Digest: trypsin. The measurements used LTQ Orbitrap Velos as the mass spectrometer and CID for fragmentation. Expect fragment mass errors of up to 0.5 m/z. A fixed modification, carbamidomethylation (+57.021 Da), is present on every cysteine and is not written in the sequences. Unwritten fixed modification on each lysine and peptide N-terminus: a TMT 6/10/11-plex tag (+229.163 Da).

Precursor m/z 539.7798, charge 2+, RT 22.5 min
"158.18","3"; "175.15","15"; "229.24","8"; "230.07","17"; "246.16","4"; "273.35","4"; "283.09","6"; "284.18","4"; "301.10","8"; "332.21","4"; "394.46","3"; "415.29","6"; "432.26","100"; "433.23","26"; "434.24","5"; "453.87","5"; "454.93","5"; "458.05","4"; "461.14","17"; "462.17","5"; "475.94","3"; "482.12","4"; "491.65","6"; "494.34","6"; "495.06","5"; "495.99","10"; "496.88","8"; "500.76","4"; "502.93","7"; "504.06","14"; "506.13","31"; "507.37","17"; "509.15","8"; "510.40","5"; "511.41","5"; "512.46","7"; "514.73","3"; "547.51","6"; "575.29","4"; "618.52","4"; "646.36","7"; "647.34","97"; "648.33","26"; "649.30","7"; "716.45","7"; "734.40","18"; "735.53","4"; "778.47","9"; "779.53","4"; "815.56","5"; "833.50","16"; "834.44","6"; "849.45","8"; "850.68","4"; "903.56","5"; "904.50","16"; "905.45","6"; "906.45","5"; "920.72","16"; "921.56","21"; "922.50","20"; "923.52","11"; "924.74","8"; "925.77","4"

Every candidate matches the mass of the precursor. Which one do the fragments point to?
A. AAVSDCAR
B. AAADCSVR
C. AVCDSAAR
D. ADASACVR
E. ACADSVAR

E
Matched b and y ion counts: 6 for A, 4 for B, 6 for C, 6 for D and 12 for E.

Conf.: 0.99
Interpreted peaks: 158.18 (y1-NH3), 175.15 (y1), 229.24 (y2-NH3), 246.16 (y2), 301.10 (b1), 415.29 (y4-NH3), 432.26 (y4), 461.14 (b2), 462.17 (b2 isotope), 647.34 (b4), 648.33 (b4 isotope), 716.45 (b5-H2O), 734.40 (b5), 735.53 (b5 isotope), 778.47 (y7), 779.53 (y7 isotope), 833.50 (b6), 834.44 (b6 isotope), 904.50 (b7), 905.45 (b7 isotope)